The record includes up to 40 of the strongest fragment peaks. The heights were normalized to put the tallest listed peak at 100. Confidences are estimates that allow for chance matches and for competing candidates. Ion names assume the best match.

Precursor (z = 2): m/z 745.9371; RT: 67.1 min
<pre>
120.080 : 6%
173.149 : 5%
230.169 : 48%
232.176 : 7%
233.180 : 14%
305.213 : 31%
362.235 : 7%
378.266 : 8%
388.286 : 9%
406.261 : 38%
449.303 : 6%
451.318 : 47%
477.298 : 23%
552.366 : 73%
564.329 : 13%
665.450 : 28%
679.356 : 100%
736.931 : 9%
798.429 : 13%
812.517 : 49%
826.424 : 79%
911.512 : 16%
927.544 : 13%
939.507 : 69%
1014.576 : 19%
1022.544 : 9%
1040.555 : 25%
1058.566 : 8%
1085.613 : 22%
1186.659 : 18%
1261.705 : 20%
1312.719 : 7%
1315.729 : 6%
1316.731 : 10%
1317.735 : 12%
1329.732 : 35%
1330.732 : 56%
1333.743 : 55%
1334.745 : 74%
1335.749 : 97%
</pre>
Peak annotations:
mz,ion
451.318,y1 +K(tmtpro)
552.366,y2 +T
665.450,y3 +I
812.517,y4 +F
927.544,y5 +D
1014.576,y6 +S
1085.613,y7 +A
406.261,b1 +(tmtpro)-T
477.298,b2 +A
564.329,b3 +S
679.356,b4 +D
826.424,b5 +F
939.507,b6 +I
1040.555,b7 +T
1022.544,b7-18
378.266,a1
449.303,a2
798.429,a5
911.512,a6
736.931,prec-18^2
120.080,imm. F
305.213,tag ion
Candidate: (tmtpro)-TASDFITK(tmtpro)
Estimated confidence: 99%
Theoretical neutral mass: 1489.8637 Da; Matched intensity: 59%; Bond coverage: 7 of 7; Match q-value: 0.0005; Observed mass: 1489.860 Da; Order taken from the database: none

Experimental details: This sample is of Homo sapiens origin. The protease used was trypsin. How were the spectra acquired? On Orbitrap Exploris 480, using HCD.